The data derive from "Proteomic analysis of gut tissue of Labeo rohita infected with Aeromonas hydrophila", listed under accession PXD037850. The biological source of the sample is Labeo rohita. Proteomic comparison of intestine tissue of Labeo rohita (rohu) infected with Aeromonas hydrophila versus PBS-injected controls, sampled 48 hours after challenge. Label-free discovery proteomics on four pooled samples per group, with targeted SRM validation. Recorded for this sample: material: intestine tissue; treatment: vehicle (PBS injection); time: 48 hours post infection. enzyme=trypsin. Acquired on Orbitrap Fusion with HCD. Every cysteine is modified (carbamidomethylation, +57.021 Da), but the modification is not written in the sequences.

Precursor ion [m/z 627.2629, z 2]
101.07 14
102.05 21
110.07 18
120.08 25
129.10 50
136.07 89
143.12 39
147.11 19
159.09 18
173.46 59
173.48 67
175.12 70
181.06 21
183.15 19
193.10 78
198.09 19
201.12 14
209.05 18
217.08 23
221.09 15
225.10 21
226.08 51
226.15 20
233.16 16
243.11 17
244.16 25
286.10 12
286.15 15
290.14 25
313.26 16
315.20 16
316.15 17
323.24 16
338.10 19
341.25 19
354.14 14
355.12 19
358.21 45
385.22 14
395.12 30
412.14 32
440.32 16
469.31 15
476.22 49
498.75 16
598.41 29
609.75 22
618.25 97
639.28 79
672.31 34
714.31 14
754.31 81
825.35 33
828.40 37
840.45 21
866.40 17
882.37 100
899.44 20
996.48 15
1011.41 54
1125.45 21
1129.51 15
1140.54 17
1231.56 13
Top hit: QNEGADYWDR [very strong]
Modifications: none | Molecular formula: C53H72N16O20 | Calculated mass: 1252.5109 Da | Backbone bonds with an ion: 9 of 9 | Measured neutral mass: 1252.511 Da
Assignments:
| m/z | ion |
|---|---|
| 101.07 | a1 |
| 102.05 | Imm-E |
| 136.07 | Imm-Y |
| 159.09 | Imm-W |
| 175.12 | y1 |
| 225.10 | b2-H2O |
| 226.08 | b2-NH3 |
| 243.11 | b2 |
| 290.14 | y2 |
| 354.14 | b3-H2O |
| 355.12 | b3-NH3 |
| 412.14 | b4-NH3 |
| 476.22 | y3 |
| 618.25 | precursor-H2O²⁺ |
| 639.28 | y4 |
| 754.31 | y5 |
| 825.35 | y6 |
| 882.37 | y7 |
| 1011.41 | y8 |
| 1125.45 | y9 |